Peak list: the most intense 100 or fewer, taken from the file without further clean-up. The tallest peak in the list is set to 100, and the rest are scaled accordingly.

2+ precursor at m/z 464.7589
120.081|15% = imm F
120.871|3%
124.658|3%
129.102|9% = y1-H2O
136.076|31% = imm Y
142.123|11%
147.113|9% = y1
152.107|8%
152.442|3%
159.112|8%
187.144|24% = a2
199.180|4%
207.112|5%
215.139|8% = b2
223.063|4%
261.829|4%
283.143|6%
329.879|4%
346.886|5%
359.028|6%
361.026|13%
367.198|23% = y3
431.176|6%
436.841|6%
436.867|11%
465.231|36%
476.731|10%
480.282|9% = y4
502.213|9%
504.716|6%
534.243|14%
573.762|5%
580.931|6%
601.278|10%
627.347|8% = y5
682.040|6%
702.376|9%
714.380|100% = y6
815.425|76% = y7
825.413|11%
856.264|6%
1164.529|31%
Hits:
  LTSFLGYK (99%)
Modified residues: none
Theoretical neutral mass: 927.5066 Da
Precursor mass error: -3.6 ppm
Bond coverage: 6 of 7
Measured neutral mass: 927.503 Da
Order not shown by the fragments: G6-Y7

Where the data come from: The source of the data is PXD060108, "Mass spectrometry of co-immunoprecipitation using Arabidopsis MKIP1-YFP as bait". The sample material stems from Arabidopsis thaliana. The digesting enzyme was trypsin. Instrument: Q Exactive. Fragment peaks have been charge-reduced to 1+ wherever their charge could be determined.